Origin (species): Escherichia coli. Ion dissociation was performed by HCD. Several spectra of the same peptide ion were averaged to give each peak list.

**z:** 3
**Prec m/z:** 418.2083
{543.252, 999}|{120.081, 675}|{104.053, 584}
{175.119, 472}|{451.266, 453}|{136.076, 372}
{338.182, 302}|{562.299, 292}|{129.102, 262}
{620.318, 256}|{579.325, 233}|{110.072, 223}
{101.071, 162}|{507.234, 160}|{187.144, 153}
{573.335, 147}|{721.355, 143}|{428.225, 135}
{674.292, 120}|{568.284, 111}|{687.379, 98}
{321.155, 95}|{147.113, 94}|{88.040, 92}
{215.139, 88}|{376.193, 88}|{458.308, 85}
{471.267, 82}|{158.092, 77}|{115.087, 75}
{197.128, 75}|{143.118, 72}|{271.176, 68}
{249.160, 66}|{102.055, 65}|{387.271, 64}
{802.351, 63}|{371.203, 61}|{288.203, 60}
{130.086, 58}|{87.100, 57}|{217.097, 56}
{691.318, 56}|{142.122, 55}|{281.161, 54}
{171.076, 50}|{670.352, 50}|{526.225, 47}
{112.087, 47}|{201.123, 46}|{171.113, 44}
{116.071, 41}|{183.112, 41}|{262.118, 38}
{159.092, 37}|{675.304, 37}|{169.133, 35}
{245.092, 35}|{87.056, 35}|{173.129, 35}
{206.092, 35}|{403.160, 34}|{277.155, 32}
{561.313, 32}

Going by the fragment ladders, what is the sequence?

The precursor is at m/z 418.2083, its charge is 3+, and its neutral mass is 1251.603 Da.

The y ladder begins at 19.018 (water plus a proton) and is read from the C-terminus:
y1 175.119: +156.101 = R
y2 338.182: +163.063 = Y
y3 451.266: +113.084 = L/I
y4 579.325: +128.059 = Q
Delta (MH+ - last y): 673.29 = residues left unassigned

In the b series, reading runs from the N-terminus and begins at a proton (1.007):
b ion 371.203: +370.196 = residues left unassigned
b ion 428.225: +57.022 = G
b ion 543.252: +115.027 = D
b ion 674.292: +131.040 = M
b ion 802.351: +128.059 = Q
How far from the last b ion to MH+ minus water? 432.25 = residues left unassigned

Reading, N- to C-terminus: [370.196 Da]GDMQLYR (unresolved stretches are given as masses). L stands for leucine or isoleucine, which have the same mass.

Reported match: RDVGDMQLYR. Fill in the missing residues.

370.196 = RDV (calculated 370.196)
Total: 1251.603 Da calculated, 1251.603 Da from the precursor.

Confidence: very strong, 99%
Assignments: b5 543.252, imm(M) 104.053, y1 175.119, y3 451.266, imm(Y) 136.076, y2 338.182, y4-NH3 562.299, y4 579.325, imm(Q) 101.071, b4 428.225, b6 674.292, y2-NH3 321.155, imm(D) 88.040, y1-NH3 158.092, int(LY-CO) 249.160, b7 802.351, b3 371.203, b5-NH3 526.225, imm(R-NH3) 112.087, b6 13C 675.304, int(VGDM) 403.160, int(LY) 277.155, y4-H2O 561.313